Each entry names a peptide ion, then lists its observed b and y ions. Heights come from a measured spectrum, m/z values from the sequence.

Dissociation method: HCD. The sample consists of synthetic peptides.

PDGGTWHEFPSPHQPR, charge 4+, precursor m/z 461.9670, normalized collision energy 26
175.119	129 y_1
213.087	127 b_2
270.108	52 b_3
272.172	219 y_2
317.675	325 y_5^2
361.191	49 y_6^2
376.162	99 b_7^2
400.230	225 y_3
409.717	232 y_7^2
411.204	148 y_10^3
440.683	113 b_8^2
483.251	195 y_8^2
514.217	90 b_9^2
537.289	181 y_4
544.927	549 y_14^3
547.773	146 y_9^2
583.269	999 y_15^3
606.259	86 b_11^2
616.302	189 y_10^2
634.342	225 y_5
721.374	112 y_6
818.427	88 y_7

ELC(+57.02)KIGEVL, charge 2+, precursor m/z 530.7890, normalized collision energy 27
132.102	999 y_1
231.170	524 y_2
243.134	185 b_2
360.213	15 y_3
403.165	68 b_3
409.726	54 y_7^2
415.707	46 b_7^2
417.234	45 y_4
465.242	31 b_8^2
466.268	87 y_8^2
530.318	478 y_5
644.344	77 b_5
658.413	353 y_6
701.365	59 b_6
818.444	872 y_7
830.408	424 b_7
929.476	171 b_8
931.528	36 y_8

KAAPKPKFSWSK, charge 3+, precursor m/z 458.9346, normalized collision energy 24
147.113	92 y_1
234.145	40 y_2
297.192	23 b_6^2
361.240	26 b_7^2
440.240	177 y_7^2
496.324	49 b_5
507.256	21 y_4
552.814	208 y_9^2
571.329	34 b_10^2
588.332	295 y_10^2
614.846	128 b_11^2
623.851	999 y_11^2
654.325	83 y_5
782.420	32 y_6
879.472	64 y_7

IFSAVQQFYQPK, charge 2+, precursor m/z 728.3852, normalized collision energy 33
147.113	97 y_1
244.166	999 y_2
261.160	592 b_2
348.192	235 b_3
372.224	213 y_3
419.229	100 b_4
518.297	66 b_5
519.274	24 y_8^2
535.287	277 y_4
646.356	27 b_6
682.356	324 y_5
774.414	21 b_7
810.414	373 y_6
938.473	674 y_7
1037.542	408 y_8
1108.579	216 y_9
1195.611	899 y_10
1342.679	113 y_11

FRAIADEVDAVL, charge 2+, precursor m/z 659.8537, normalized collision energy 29
132.102	80 y_1
231.170	256 y_2
302.207	7 y_3
304.177	23 b_2
337.685	12 b_6^2
375.214	16 b_3
402.206	112 b_7^2
451.740	145 b_8^2
488.298	98 b_4
509.254	826 b_9^2
516.303	3 y_5
544.772	170 b_10^2
559.335	88 b_5
674.362	141 b_6
803.405	380 b_7
902.473	116 b_8
1017.500	434 b_9
1088.537	999 b_10
1187.605	88 b_11

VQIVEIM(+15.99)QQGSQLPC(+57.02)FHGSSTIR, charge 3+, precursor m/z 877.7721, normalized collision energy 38
175.119	158 y_1
228.134	999 b_2
288.203	36 y_2
341.218	275 b_3
379.201	27 y_7^2
389.251	25 y_3
440.287	33 b_4
476.283	44 y_4
532.751	42 y_9^2
563.315	62 y_5
569.329	38 b_5
581.277	156 y_10^2
620.336	317 y_6
637.819	24 y_11^2
745.364	26 y_13^2
757.395	216 y_7
904.464	104 y_8
1064.494	53 y_9
1161.547	794 y_10
1274.631	119 y_11
1402.690	38 y_12
1489.722	43 y_13
1546.743	113 y_14
1674.802	32 y_15

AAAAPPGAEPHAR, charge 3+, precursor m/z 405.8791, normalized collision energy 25
143.081	125 b_2
175.119	17 y_1
214.119	191 b_3
240.638	28 y_4^2
285.156	46 b_4
417.714	239 y_8^2
466.241	999 y_9^2
480.268	36 y_4
501.759	48 y_10^2
607.320	20 b_8
609.310	29 y_5
737.369	32 y_7
834.422	103 y_8

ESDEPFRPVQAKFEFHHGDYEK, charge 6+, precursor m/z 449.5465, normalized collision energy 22
147.113	315 y_1
217.082	999 b_2
277.626	53 y_4^2
332.109	205 b_3
344.823	342 y_8^3
374.667	580 y_6^2
436.860	101 y_10^3
439.219	303 y_3
503.237	641 y_12^3
516.730	247 y_8^2
545.923	588 y_13^3
554.270	268 b_14^3
611.297	590 y_15^3
654.786	369 y_10^2

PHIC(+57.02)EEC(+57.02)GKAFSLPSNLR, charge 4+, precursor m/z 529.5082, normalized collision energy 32
175.119	43 y_1
235.119	211 b_2
288.203	11 y_2
293.669	643 y_5^2
348.203	68 b_3
402.246	84 y_3
489.278	425 y_4
492.189	14 b_8^2
508.234	17 b_4
556.237	36 b_9^2
586.331	999 y_5
591.755	53 b_10^2
637.276	60 b_5
665.289	57 b_11^2
708.805	165 b_12^2
765.347	39 b_13^2
766.319	83 b_6
926.349	69 b_7
983.371	81 b_8
1111.466	39 b_9
1182.503	18 b_10

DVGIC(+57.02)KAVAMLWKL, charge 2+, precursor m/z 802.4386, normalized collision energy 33
132.102	76 y_1
215.103	178 b_2
260.197	999 y_2
272.124	515 b_3
385.208	126 b_4
446.276	267 y_3
457.742	27 b_9^2
545.239	73 b_5
559.360	47 y_4
610.338	80 y_10^2
666.880	35 y_11^2
672.844	28 b_12^2
673.334	75 b_6
690.401	72 y_5
695.391	144 y_12^2
744.371	167 b_7
744.925	33 y_13^2
761.438	93 y_6
843.439	129 b_8
860.506	48 y_7
914.476	177 b_9
931.543	110 y_8
1045.517	170 b_10
1158.601	215 b_11
1219.669	123 y_10
1344.680	60 b_12

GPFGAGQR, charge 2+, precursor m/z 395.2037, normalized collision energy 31
155.081	435 b_2
175.119	144 y_1
302.150	25 b_3
303.178	5 y_2
318.167	5 y_6^2
359.171	17 b_4
360.199	142 y_3
366.693	69 y_7^2
431.236	168 y_4
488.258	999 y_5
635.326	842 y_6

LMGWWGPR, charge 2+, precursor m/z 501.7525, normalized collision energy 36
175.119	47 y_1
245.132	72 b_2
272.172	42 y_2
302.153	42 b_3
329.193	160 y_3
515.273	303 y_4
701.352	79 y_5
758.373	999 y_6
889.414	303 y_7

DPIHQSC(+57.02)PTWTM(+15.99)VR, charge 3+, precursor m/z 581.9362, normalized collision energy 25
175.119	42 y_1
213.087	40 b_2
261.639	20 y_4^2
274.187	46 y_2
326.171	20 b_3
339.664	68 b_6^2
354.679	115 y_5^2
419.679	225 b_7^2
421.223	147 y_3
453.729	846 y_7^2
463.230	78 b_4
468.206	79 b_8^2
518.729	260 b_9^2
522.270	741 y_4
533.744	64 y_8^2
591.289	104 b_5
611.769	50 b_10^2
662.293	15 b_11^2
678.321	201 b_6
708.350	999 y_5
709.819	21 y_11^2
766.361	15 y_12^2
809.397	198 y_6
838.351	608 b_7
906.450	555 y_7
1036.452	148 b_9